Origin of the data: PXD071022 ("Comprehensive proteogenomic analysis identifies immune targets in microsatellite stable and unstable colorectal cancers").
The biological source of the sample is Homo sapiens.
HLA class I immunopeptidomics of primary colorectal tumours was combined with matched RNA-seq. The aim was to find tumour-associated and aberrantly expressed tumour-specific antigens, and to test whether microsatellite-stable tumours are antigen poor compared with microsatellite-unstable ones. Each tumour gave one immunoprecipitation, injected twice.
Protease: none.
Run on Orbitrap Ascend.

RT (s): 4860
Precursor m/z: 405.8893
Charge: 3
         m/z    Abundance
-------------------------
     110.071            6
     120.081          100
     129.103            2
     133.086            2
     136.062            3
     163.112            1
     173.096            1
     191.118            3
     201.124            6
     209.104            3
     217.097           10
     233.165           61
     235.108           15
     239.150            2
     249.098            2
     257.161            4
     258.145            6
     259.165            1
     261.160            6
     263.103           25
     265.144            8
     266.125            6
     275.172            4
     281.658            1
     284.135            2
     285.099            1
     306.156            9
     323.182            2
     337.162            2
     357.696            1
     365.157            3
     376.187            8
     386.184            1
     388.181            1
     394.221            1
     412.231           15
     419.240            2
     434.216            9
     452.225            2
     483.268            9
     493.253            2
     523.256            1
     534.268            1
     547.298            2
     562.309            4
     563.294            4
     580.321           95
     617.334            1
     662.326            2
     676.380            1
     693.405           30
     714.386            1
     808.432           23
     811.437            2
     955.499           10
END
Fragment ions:
110.071  immonium H
120.081  immonium F
129.103  y1-H2O
209.104  internal AH
233.165  a2
235.108  internal FD-CO
257.161  y2-H2O
258.145  y2-NH3
261.160  b2
263.103  internal FD
266.125  internal HQ
275.172  y2
306.156  internal PAH
337.162  internal AHQ
376.187  internal IFD
394.221  y3-H2O
412.231  y3
419.240  internal LPAH
434.216  internal PAHQ
483.268  y4
523.256  b4
563.294  y5-NH3
580.321  y5
676.380  y6-NH3
693.405  y6
808.432  y7
955.499  y8
Proposed peptides:
1. FIFDLPAHQK, almost certain, 99%
Molecular formula: C59H86N14O14; Backbone bonds with an ion: 7 of 9